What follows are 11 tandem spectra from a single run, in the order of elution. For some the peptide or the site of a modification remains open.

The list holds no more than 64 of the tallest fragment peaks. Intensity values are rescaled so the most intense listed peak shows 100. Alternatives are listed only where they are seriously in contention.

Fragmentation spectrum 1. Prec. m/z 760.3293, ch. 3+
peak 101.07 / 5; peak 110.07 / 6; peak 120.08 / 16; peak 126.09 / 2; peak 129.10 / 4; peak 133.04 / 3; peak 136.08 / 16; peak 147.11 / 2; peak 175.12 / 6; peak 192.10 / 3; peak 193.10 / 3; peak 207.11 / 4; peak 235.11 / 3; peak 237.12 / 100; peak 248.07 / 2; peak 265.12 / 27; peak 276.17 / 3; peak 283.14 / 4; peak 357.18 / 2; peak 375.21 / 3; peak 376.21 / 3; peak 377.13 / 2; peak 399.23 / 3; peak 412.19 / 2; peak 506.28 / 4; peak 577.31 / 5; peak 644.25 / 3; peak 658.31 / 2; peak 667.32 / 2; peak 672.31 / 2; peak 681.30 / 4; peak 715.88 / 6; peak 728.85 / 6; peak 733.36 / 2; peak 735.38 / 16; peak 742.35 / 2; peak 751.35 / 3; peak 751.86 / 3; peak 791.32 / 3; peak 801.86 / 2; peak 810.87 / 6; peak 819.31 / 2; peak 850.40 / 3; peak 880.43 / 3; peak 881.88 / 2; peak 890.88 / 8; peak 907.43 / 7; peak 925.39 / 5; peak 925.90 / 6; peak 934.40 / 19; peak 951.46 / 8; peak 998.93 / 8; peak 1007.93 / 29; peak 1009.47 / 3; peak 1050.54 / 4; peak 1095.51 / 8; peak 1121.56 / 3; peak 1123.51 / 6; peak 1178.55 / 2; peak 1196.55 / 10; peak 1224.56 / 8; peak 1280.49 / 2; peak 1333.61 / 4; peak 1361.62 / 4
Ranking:
- TYFSC[+57.0215]TS[+27.9949]AHTSTGDGTAMVTR, probability 45%
- TYFSC[+57.0215]T[+27.9949]SAHTSTGDGTAMVTR, probability 25%
- TYFSC[+57.0215]TSAHTS[+27.9949]TGDGTAMVTR, probability 5%
Too few site-determining ions to place the modification firmly.
Precursor neutral mass: 2277.966 Da
Fragment matches (best match): 237.12 a2, 1007.93 y19++, 265.12 b2, 934.40 y18++, 120.08 imm F, 735.38 y7, 136.08 imm Y, 1196.55 y12, 998.93 y19-H2O++, 890.88 y17++, 1095.51 y11, 907.43 y9, 175.12 y1, 810.87 y16++, 110.07 imm H, 925.39 y18-H2O++, 577.31 y5, 506.28 y4, 207.11 FS-CO internal, 1333.61 y13, 850.40 y8, 276.17 y2, 235.11 FS internal, 133.04 imm C(cam), 881.88 y17-H2O++, 801.86 y16-H2O++, 412.19 b3, 658.31 y13-H2O++, 667.32 y13++, 1178.55 y12-H2O, 248.07 SC[+57.0215] internal

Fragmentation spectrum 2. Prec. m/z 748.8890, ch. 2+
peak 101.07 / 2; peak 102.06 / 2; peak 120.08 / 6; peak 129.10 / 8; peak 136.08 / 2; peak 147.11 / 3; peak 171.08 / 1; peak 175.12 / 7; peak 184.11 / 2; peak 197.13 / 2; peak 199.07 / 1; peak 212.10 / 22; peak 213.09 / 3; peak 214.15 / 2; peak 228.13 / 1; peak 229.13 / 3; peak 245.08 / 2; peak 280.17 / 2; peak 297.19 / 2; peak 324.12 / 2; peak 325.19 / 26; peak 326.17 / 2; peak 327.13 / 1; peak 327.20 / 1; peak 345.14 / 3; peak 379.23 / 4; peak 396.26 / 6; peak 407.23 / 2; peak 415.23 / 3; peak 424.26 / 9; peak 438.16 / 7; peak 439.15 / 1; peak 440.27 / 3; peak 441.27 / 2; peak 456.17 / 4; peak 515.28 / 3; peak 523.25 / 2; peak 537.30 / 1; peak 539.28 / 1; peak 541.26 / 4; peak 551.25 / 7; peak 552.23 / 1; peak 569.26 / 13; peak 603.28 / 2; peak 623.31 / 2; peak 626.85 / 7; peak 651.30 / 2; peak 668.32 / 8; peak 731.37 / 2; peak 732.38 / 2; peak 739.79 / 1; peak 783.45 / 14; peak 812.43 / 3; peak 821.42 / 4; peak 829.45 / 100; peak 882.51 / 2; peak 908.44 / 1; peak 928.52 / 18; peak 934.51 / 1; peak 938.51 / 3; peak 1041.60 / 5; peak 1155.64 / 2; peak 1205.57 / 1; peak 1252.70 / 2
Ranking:
- EDPNLVPS[+27.9949]ISNKR, probability 30%
- EDPNLVPSISNK[+27.9949]R, probability 30%
- EDPNLVPSIS[+27.9949]NKR, probability 30%
Too few site-determining ions to place the modification firmly.
Precursor neutral mass: 1495.763 Da
Fragment matches (best match): 829.45 y7, 325.19 PNL internal, 212.10 PN internal, 928.52 y8, 569.26 b5, 424.26 PNLV internal, 668.32 b6, 175.12 y1, 438.16 b4-H2O, 551.25 b5-H2O, 626.85 y11++, 1041.60 y9, 456.17 b4, 541.26 a5, 213.09 DP internal, 812.43 y7-NH3, 415.23 y7++, 326.17 PS[+27.9949]I internal, 1155.64 y10, 184.11 PN-CO internal, 197.13 VP internal, 245.08 b2, 1252.70 y11, 102.06 a1, 651.30 b6-NH3, 324.12 b3-H2O, 228.13 NL internal, 552.23 b5-NH3, 327.20 NLV internal, 439.15 b4-NH3, 327.13 DPN internal

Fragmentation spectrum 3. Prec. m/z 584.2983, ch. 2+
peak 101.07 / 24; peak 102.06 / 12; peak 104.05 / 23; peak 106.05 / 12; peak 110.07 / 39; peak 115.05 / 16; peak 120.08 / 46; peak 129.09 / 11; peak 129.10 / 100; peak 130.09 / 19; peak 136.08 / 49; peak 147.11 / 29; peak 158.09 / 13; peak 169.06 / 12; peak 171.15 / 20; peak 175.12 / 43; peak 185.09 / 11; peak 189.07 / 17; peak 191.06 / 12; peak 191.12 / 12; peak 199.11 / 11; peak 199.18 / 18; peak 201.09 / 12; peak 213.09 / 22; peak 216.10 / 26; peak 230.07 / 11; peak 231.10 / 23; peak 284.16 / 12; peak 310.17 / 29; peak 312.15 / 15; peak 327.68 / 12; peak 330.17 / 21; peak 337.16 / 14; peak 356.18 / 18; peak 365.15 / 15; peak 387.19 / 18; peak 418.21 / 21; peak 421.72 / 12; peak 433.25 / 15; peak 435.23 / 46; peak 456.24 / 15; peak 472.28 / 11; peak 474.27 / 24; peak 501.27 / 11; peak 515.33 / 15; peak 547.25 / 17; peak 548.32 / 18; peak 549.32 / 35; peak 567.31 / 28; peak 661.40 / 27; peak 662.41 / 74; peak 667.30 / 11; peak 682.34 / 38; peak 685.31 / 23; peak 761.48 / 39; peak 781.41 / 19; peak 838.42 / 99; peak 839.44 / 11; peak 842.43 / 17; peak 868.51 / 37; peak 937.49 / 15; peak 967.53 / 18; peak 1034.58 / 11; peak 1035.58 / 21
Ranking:
- [+27.9949]-TTVGVDGSLYK, probability 50%
- TT[+27.9949]VGVDGSLYK, probability 25%
- T[+27.9949]TVGVDGSLYK, probability 15%
Too few site-determining ions to place the modification firmly.
Precursor neutral mass: 1166.582 Da
Fragment matches (best match): 129.10 y1-H2O, 838.42 y8, 136.08 imm Y, 682.34 y6, 147.11 y1, 310.17 y2, 567.31 y5, 231.10 b2, 213.09 b2-H2O, 330.17 b3, 781.41 y7, 130.09 y1-NH3, 387.19 b4, 937.49 y9, 312.15 b3-H2O, 102.06 a1, 284.16 y5++

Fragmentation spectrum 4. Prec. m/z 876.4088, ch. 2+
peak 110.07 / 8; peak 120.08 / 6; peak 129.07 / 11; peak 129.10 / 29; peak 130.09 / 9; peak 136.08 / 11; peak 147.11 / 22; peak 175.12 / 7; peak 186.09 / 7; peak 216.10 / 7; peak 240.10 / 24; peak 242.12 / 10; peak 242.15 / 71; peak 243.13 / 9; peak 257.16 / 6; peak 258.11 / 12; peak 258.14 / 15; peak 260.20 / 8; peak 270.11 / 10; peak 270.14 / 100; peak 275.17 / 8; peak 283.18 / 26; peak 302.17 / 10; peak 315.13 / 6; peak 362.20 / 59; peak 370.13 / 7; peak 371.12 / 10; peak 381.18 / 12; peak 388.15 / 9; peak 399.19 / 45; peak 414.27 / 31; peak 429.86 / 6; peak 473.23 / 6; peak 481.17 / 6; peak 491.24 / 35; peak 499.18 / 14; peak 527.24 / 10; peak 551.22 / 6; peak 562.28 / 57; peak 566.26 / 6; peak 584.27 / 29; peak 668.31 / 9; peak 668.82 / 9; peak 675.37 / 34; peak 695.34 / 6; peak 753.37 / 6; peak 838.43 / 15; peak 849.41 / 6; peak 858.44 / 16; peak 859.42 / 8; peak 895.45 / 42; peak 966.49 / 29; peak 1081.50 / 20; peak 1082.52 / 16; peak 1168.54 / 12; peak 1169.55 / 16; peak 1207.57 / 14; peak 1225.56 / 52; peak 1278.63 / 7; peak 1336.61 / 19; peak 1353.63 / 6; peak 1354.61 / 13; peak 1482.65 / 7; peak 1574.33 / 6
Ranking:
- [+27.9949]-AGLEQGSDAGYLAESQK, probability 75%
Precursor neutral mass: 1750.803 Da
Fragment matches: 270.14 b3, 242.15 a3, 362.20 y3, 562.28 y5, 1225.56 y12, 399.19 b4, 895.45 y8, 491.24 y4, 675.37 y6, 966.49 y9, 584.27 b6, 129.10 y1-H2O, 240.10 EQ-H2O internal, 147.11 y1, 1081.50 y10, 1336.61 y13-NH3, 1169.55 y11 iso1, 258.14 y2-NH3, 838.43 y7, 1207.57 y12-H2O, 258.11 EQ internal, 1168.54 y11, 381.18 b4-H2O, 136.08 imm Y, 129.07 a2, 527.24 b5, 130.09 y1-NH3, 388.15 QGSD internal, 243.13 LE internal, 668.31 y13-H2O++, 275.17 y2, 216.10 SQ internal, 186.09 QG internal, 1482.65 y14, 1353.63 y13, 257.16 y2-H2O, 315.13 EQG internal, 566.26 b6-H2O, 473.23 y4-H2O

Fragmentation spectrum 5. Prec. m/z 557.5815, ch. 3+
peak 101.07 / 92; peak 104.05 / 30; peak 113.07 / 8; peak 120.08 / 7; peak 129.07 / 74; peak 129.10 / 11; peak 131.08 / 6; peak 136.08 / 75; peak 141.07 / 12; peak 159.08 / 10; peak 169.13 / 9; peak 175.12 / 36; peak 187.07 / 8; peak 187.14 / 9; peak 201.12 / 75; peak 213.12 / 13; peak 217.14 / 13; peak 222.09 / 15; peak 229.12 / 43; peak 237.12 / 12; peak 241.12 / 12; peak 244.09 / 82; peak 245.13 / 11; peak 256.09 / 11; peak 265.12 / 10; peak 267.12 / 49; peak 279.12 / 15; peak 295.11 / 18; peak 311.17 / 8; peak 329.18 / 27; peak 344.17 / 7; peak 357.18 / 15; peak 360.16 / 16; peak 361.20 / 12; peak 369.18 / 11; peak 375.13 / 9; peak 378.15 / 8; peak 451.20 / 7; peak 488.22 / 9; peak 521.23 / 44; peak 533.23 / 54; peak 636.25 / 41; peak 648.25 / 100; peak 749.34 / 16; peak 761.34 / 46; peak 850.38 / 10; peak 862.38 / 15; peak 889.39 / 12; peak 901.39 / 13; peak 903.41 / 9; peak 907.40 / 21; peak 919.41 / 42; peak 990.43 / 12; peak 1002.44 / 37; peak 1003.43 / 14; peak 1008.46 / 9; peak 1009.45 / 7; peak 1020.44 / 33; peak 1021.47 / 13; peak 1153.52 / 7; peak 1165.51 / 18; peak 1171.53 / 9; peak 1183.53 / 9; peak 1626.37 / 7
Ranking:
- GTD[-18.0106]IMYTGTLDC[+57.0215]WR, probability 55%
- GTDIMYT[-18.0106]GTLDC[+57.0215]WR, probability 15%
- GT[-18.0106]DIMYTGTLDC[+57.0215]WR, probability 15%
Too few site-determining ions to place the modification firmly.
Precursor neutral mass: 1669.723 Da
Fragment matches (best match): 136.08 imm Y, 521.23 y3, 636.25 y4, 175.12 y1, 104.05 imm M, 907.40 y7, 749.34 y5, 990.43 y8-H2O, 889.39 y7-H2O, 141.07 b2-H2O, 361.20 y2, 369.18 b4, 256.09 b3, 159.08 b2, 850.38 y6, 1008.46 y8, 1171.53 y9, 344.17 y2-NH3, 1153.52 y9-H2O, 131.08 a2

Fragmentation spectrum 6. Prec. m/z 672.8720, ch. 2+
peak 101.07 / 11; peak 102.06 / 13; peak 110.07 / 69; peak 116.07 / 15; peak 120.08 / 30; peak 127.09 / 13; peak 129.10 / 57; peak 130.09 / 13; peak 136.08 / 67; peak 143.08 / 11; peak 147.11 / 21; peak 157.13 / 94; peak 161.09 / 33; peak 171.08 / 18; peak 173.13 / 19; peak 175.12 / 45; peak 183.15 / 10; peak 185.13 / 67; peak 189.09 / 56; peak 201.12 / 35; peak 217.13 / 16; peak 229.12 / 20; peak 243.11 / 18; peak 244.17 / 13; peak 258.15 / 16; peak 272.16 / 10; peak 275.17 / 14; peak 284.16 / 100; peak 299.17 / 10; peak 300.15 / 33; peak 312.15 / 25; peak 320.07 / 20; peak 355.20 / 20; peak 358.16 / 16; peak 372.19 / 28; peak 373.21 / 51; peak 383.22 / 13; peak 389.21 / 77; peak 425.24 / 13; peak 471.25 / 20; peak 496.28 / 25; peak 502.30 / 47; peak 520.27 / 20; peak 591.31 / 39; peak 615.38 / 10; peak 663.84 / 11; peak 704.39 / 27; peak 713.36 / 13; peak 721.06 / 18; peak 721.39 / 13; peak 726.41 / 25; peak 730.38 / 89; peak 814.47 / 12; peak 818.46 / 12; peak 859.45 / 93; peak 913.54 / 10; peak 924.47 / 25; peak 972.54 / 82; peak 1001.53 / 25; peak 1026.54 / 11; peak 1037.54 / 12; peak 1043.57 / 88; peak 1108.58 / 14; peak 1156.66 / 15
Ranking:
- TSIAIDT[+27.9949]IINQK, probability 90%
Mods: formylation on T7
Monoisotopic mass: 1343.7296 Da
Precursor mass error: -0.1 ppm
Share of listed intensity explained: 62%
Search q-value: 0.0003
Precursor neutral mass: 1343.729 Da
Stretches of unproven order: T1-S2, D6-T7
Fragment matches: 284.16 b3-H2O, 157.13 IA-CO internal, 859.45 y7, 1043.57 y9, 972.54 y8, 389.21 y3, 185.13 IA internal, 129.10 y1-H2O, 189.09 b2, 373.21 b4, 502.30 y4, 201.12 SI internal, 161.09 a2, 300.15 AID internal, 372.19 y3-NH3, 726.41 y6-H2O, 147.11 y1, 471.25 IDT[+27.9949]I internal, 355.20 b4-H2O, 229.12 ID internal, 173.13 SI-CO internal, 171.08 b2-H2O, 243.11 NQ internal, 258.15 y2-NH3, 358.16 IDT[+27.9949] internal, 1156.66 y10, 275.17 y2, 130.09 y1-NH3, 1026.54 y9-NH3, 101.07 imm Q, 615.38 y5, 272.16 SIA internal

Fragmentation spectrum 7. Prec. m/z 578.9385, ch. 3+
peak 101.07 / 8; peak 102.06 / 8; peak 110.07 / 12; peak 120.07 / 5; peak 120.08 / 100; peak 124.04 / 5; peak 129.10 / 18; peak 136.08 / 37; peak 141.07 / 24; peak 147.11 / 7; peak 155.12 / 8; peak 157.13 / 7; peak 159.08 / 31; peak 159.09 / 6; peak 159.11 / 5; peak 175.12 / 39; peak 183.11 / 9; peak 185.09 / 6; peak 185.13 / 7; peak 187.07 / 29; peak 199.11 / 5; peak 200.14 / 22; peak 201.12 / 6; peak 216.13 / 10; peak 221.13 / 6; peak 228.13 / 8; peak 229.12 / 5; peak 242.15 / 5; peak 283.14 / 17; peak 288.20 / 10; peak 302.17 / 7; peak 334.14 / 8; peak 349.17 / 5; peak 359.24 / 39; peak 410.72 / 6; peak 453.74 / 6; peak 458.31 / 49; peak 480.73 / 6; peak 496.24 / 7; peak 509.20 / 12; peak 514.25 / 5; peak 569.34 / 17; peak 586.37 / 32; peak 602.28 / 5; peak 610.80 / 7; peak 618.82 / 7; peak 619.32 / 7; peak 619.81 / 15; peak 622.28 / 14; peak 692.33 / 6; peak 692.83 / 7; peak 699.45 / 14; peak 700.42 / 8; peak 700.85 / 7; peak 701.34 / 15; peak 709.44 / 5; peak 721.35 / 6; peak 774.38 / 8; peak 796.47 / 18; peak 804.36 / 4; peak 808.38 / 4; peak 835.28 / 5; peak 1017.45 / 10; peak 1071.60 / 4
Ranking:
- GEFYNEASNLQVAIR with an aluminium ion in place of three protons (+23.958 Da) (unlocalised), probability 90%
Precursor neutral mass: 1733.794 Da
Fragment matches: 120.08 imm F, 458.31 y4, 175.12 y1, 359.24 y3, 136.08 imm Y, 586.37 y5, 159.08 a2, 187.07 b2, 200.14 NL-CO internal, 796.47 y7-NH3, 569.34 y5-NH3, 701.34 y12++, 619.81 y11++, 699.45 y6, 288.20 y2, 228.13 NL internal, 101.07 imm Q, 334.14 b3, 102.06 imm E, 610.80 y11-H2O++, 692.83 y12-NH3++, 185.13 AI internal, 157.13 AI-CO internal, 692.33 y12-H2O++, 835.28 b7, 242.15 LQ internal

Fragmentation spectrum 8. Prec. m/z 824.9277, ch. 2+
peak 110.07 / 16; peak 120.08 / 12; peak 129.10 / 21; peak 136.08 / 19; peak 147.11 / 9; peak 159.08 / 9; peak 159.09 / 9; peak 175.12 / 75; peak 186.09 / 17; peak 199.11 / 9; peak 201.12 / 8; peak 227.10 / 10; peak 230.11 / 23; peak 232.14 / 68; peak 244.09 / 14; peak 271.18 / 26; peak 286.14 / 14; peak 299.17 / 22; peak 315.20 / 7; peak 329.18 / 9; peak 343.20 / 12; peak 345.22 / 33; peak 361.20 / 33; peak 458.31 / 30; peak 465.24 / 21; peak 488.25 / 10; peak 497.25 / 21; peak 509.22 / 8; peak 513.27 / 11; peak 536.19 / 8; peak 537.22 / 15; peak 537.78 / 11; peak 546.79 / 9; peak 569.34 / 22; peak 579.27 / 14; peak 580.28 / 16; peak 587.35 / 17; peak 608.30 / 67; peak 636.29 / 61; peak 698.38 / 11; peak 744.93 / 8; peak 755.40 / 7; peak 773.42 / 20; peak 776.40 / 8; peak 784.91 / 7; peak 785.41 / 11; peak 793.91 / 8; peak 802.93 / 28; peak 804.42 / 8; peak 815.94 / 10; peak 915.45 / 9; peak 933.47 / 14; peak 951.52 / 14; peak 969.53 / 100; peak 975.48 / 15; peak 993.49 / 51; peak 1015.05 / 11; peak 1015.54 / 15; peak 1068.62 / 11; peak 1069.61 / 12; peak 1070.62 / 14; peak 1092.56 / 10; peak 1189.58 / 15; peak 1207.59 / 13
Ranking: not identified
Precursor neutral mass: 1647.841 Da

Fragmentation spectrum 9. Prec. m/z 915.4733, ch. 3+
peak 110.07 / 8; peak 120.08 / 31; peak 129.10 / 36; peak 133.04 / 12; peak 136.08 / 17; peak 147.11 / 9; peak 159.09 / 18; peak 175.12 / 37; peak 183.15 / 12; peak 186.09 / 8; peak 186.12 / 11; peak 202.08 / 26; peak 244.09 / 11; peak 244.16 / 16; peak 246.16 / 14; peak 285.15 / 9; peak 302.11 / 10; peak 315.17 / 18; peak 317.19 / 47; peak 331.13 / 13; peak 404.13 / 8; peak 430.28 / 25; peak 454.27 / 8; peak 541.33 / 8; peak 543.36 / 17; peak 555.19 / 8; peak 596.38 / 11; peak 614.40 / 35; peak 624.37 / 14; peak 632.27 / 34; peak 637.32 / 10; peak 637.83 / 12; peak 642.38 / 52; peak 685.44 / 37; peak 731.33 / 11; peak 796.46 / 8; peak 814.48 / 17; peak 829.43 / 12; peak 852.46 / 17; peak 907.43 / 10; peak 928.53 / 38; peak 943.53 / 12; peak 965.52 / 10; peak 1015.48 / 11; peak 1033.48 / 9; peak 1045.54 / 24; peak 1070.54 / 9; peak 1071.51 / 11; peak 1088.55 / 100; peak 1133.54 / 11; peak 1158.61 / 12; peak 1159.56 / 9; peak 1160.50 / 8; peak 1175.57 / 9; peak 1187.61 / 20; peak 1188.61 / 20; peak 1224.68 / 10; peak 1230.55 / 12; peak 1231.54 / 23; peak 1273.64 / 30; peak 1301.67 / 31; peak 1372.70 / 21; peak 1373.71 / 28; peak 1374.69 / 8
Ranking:
- KLAS[+27.9949]LTPGFSGADVANVC[+57.0215]NEAALIAAR, probability 70%
- [+27.9949]-KLASLTPGFSGADVANVC[+57.0215]NEAALIAAR, probability 10%
Too few site-determining ions to place the modification firmly.
Precursor neutral mass: 2743.398 Da
Fragment matches (best match): 1088.55 y10, 642.38 b6, 317.19 y3, 928.53 y9, 685.44 y7, 175.12 y1, 614.40 y6, 1301.67 y12, 120.08 imm F, 1273.64 b13, 1373.71 b14 iso1, 430.28 y4, 1372.70 b14, 1188.61 y11 iso1, 1187.61 y11, 814.48 y8, 543.36 y5, 624.37 b6-H2O, 246.16 y2, 331.13 SGAD internal, 133.04 imm C(cam), 1158.61 b12, 943.53 b9, 829.43 y16++, 637.83 b13++ iso1, 1071.51 y10-NH3, 244.09 NE internal, 637.32 b13++, 1070.54 b11-NH3, 285.15 VAN internal, 796.46 b8, 186.09 AN internal, 541.33 b5, 404.13 C[+57.0215]NE internal

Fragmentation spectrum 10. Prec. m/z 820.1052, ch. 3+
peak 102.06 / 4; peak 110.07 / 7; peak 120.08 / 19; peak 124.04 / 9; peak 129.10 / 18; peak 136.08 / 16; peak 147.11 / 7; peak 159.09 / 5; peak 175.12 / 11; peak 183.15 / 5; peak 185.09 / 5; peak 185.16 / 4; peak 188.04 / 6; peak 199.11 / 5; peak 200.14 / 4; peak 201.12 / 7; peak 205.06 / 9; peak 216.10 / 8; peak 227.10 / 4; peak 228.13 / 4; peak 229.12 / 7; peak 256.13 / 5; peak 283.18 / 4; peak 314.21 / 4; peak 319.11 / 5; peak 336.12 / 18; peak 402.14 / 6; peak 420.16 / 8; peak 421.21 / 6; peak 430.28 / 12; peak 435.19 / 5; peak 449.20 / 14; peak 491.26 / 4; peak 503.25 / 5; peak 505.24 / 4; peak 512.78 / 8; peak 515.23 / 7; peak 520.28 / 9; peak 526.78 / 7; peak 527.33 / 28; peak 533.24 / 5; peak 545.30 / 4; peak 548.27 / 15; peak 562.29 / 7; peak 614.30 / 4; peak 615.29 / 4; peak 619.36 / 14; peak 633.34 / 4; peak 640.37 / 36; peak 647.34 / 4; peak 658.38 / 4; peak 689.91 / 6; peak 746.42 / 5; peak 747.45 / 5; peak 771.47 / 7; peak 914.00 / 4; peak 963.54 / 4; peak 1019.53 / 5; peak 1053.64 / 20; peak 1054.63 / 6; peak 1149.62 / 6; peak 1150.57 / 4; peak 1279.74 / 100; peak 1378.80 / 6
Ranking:
- GM[+15.9949]NTLVGYDLVPEPK[+57.0215]IIDAALR, probability 75%
Precursor neutral mass: 2457.294 Da
Fragment matches: 1279.74 y11, 640.37 y11++, 527.33 y9++, 1053.64 y9, 336.12 GYD internal, 136.08 imm Y, 449.20 GYDL internal, 430.28 y4, 175.12 y1, 205.06 b2, 216.10 NT internal, 420.16 b4, 229.12 DL internal, 201.12 DL-CO internal, 515.23 b5-H2O, 771.47 y7, 689.91 y12++, 402.14 b4-H2O, 1378.80 y12, 319.11 b3, 199.11 PE-CO internal, 533.24 b5, 435.19 VGYD internal, 615.29 b6-NH3, 614.30 b6-H2O, 283.18 PK[+57.0215] internal, 963.54 y17++, 505.24 a5, 658.38 y6, 102.06 imm E, 314.21 TLV internal, 914.00 y16++, 227.10 PE internal, 545.30 y5

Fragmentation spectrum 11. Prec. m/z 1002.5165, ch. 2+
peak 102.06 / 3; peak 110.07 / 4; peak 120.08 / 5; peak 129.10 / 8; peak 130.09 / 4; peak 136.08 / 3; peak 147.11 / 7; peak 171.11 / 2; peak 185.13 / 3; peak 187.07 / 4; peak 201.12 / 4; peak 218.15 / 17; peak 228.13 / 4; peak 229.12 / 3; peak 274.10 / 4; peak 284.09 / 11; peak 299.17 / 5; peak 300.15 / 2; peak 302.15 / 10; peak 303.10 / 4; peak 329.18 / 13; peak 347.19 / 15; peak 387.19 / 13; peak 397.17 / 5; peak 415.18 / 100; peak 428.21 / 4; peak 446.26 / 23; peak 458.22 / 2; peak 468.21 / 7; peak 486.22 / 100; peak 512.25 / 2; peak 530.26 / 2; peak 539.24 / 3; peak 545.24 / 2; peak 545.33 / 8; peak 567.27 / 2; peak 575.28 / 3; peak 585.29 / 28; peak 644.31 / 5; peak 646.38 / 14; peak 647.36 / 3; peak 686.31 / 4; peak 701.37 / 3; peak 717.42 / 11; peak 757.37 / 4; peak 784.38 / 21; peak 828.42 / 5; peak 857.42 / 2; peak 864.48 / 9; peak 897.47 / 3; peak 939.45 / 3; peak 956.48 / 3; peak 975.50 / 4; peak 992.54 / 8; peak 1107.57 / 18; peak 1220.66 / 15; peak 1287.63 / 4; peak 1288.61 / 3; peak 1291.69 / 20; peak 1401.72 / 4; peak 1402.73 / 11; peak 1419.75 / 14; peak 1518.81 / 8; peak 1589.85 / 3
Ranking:
- S[+27.9949]GELAVQALDQFATVVEAK, probability 45%
- [+27.9949]-SGELAVQALDQFATVVEAK, probability 30%
Too few site-determining ions to place the modification firmly.
Precursor neutral mass: 2003.018 Da
Fragment matches (best match): 415.18 b4, 486.22 b5, 585.29 b6, 446.26 y4, 784.38 b8, 1291.69 y12, 1107.57 y10, 218.15 y2, 1220.66 y11, 347.19 y3, 646.38 y6, 1419.75 y13, 387.19 a4, 329.18 y3-H2O, 717.42 y7, 1402.73 y13-NH3, 284.09 b3-H2O, 864.48 y8, 129.10 y1-H2O, 1518.81 y14, 545.33 y5, 992.54 y9, 147.11 y1, 468.21 b5-H2O, 120.08 imm F, 397.17 b4-H2O, 299.17 AVQ internal, 228.13 VQ internal, 274.10 a3, 130.09 y1-NH3, 187.07 GE internal, 1401.72 y13-H2O, 1287.63 b12, 428.21 QALD internal, 201.12 y2-NH3, 975.50 y9-NH3, 102.06 imm E, 1589.85 y15, 229.12 LD internal, 185.13 LA internal, 897.47 b9, 701.37 y13-H2O++, 171.11 AV internal, 300.15 GEL internal, 458.22 a5, 567.27 b6-H2O

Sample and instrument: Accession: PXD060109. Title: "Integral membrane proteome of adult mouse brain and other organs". The sample was prepared from Mus musculus. Label-free quantitative proteomics of integral membrane fractions from brain and other organs of adult wild-type mice, used to compare the abundance of calcium transport systems (PMCA, NCX, SERCA) across tissues. There is one run per tissue. Conditions of this sample: genotype: wild type; material: heart; extract: integral membrane fraction (carbonate-extracted); time: adult. Protease used: trypsin.